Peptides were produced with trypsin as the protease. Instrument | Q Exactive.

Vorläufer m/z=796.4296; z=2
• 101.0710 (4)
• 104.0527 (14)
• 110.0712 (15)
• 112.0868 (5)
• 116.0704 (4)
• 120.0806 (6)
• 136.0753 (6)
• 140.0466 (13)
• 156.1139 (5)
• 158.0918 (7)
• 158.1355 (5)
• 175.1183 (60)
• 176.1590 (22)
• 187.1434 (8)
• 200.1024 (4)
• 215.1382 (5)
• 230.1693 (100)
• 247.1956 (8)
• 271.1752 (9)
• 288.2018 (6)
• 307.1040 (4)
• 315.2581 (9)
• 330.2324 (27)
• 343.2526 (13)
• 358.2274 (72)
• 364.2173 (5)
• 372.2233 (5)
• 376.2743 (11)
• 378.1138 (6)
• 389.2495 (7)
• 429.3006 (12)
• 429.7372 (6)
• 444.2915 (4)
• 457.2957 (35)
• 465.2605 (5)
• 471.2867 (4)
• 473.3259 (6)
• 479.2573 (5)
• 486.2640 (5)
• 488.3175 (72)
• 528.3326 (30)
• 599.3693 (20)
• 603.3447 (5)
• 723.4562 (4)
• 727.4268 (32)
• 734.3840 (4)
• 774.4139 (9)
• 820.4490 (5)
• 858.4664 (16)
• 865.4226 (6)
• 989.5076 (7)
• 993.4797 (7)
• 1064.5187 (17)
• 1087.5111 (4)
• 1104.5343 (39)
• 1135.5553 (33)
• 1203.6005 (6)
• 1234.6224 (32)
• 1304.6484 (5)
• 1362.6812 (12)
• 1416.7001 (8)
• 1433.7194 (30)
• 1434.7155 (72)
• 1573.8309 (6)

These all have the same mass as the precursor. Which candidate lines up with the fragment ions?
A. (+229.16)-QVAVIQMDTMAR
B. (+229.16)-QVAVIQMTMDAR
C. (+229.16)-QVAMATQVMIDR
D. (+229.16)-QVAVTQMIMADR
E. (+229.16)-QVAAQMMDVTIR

Best fit: E
Matched fragment ions of the b and y series: 7 for A, 7 for B, 7 for C, 7 for D and 21 for E.

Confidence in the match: high
Peak labels:
- immonium Q, 101.0710
- immonium M, 104.0527
- immonium R-NH3, 112.0868
- y1-NH3, 158.0918
- y1, 175.1183
- internal TI-CO, 187.1434
- internal AQ, 200.1024
- internal TI, 215.1382
- cleaved tag, 230.1693
- y2-NH3, 271.1752
- y2, 288.2018
- a1, 330.2324
- b1, 358.2274
- y3-NH3, 372.2233
- internal MMD, 378.1138
- y3, 389.2495
- a2, 429.3006
- b2, 457.2957
- y4-NH3, 471.2867
- y4, 488.3175
- b3, 528.3326
- b4, 599.3693
- y5, 603.3447
- b5, 727.4268
- y6, 734.3840
- b6, 858.4664
- y7, 865.4226
- b7, 989.5076
- y8, 993.4797
- y9, 1064.5187
- b8-NH3, 1087.5111
- b8, 1104.5343
- y10, 1135.5553
- b9, 1203.6005
- y11, 1234.6224
- b10, 1304.6484